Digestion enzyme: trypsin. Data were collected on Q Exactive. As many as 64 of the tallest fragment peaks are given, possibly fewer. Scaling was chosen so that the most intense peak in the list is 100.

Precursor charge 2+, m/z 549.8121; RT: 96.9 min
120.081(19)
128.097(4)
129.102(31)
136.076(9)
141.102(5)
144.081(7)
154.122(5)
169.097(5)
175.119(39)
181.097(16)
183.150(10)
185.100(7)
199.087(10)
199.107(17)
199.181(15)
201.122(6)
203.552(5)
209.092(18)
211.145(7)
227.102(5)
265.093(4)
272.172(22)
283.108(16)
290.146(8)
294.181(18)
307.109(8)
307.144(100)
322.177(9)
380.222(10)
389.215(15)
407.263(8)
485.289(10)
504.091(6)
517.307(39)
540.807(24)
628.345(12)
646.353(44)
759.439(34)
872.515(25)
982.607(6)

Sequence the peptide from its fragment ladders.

Precursor at m/z 549.8121 and 2+, hence neutral mass 1097.610 Da.

The y series goes from the C-terminus, and its starting value is water plus a proton (19.018):
y1 175.119: +156.101 = R
y2 290.146: +115.027 = D
y3 389.215: +99.069 = V
y4 517.307: +128.092 = K
y5 646.353: +129.046 = E
y6 759.439: +113.086 = L/I
y7 872.515: +113.076 = L/I
Step from the last y ion to MH+: 226.10 = possibly E + P

Partial sequence: <226.10>LLEKVDR. L stands for leucine or isoleucine, which have the same mass.

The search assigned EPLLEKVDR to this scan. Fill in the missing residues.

Gap 226.10 -> EP (226.095)
Calculated mass 1097.608 Da; observed 1097.610 Da.

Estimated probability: 99%
Assignments: y1 175.119, internal PL-CO 183.150, a2 199.107, b2-H2O 209.092, internal PL 211.145, b2 227.102, y2 290.146, b3-H2O 322.177, y6 2+ 380.222, y3 389.215, y8 2+ 485.289, y4 517.307, prec-H2O 2+ 540.807, y5-H2O 628.345, y5 646.353, y6 759.439, y7 872.515